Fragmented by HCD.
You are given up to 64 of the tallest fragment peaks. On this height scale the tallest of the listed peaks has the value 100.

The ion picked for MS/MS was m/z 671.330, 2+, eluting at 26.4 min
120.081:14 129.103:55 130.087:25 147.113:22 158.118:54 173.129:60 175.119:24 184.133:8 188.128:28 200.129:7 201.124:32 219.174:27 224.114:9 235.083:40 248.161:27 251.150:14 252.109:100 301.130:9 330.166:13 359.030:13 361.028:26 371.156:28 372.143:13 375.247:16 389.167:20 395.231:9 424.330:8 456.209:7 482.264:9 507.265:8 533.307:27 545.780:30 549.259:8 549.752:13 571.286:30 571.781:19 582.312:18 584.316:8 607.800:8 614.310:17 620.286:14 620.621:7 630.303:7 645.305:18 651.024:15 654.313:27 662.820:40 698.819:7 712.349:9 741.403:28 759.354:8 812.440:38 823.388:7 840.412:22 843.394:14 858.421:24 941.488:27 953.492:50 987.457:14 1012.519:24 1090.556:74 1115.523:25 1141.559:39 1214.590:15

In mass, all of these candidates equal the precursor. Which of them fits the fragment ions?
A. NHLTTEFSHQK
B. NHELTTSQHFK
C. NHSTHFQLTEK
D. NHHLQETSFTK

Answer: D (NHHLQETSFTK).

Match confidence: 0.99
Annotation:
252.109: b2
1090.556: y9
129.103: y1-H2O
953.492: y8
235.083: b2-NH3
662.820: parent-NH3^2
545.780: y9^2
371.156: b3-H2O
248.161: y2
130.087: y1-NH3
840.412: y7
147.113: y1
389.167: b3
614.310: y10^2
120.081: imm. F
372.143: b3-NH3
712.349: y6
482.264: y4
395.231: y3
224.114: a2
759.354: b6
823.388: y7-NH3
630.303: b5